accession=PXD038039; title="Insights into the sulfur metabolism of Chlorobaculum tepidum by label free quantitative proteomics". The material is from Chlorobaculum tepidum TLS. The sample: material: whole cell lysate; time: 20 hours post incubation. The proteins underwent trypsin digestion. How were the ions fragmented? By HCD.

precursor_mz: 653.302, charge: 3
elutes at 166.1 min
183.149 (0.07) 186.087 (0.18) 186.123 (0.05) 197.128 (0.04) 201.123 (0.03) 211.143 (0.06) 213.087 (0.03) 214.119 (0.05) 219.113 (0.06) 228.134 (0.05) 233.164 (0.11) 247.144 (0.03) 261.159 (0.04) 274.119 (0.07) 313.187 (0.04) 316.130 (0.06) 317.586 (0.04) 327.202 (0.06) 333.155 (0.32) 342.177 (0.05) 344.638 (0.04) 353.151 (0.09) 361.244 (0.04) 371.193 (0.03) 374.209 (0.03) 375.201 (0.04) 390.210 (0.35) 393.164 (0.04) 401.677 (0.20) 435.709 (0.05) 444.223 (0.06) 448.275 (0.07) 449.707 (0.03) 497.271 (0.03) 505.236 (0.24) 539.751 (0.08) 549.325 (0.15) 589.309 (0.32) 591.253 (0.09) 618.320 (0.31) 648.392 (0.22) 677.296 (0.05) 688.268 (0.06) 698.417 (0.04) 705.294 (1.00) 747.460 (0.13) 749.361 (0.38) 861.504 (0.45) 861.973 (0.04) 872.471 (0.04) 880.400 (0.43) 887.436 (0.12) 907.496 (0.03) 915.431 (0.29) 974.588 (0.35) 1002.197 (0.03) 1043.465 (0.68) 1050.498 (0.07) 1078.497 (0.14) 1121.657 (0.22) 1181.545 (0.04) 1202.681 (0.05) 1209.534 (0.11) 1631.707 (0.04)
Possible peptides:
- DRDGFNPLYMMLDSGAR | 0.99
Intensity explained: 57%; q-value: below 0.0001; Organism: Chlorobaculum tepidum; Measured neutral mass: 1956.884 Da; Order not fixed by the main ion series: D1-F5, S14-R17
Fragment annotation: 390.210 (y4+), 505.236 (y5+ +D), 618.320 (y6+ +L), 749.361 (y7+ +M), 880.400 (y8+ +M), 1043.465 (y9+ +Y), 591.253 (b5+), 705.294 (b6+ +N), 353.151 (b6++), 401.677 (b7++ +P), 915.431 (b8+ +L), 1078.497 (b9+ +Y), 539.751 (b9++), 1209.534 (b10+ +M), 688.268 (b6-NH3+), 344.638 (b6-NH3++), 393.164 (b7-NH3++), 449.707 (b8-NH3++), 677.296 (a6+), 887.436 (a8+), 1050.498 (a9+), 1181.545 (a10+), 183.149 (int PL-CO), 211.143 (int PL), 374.209 (int PLY)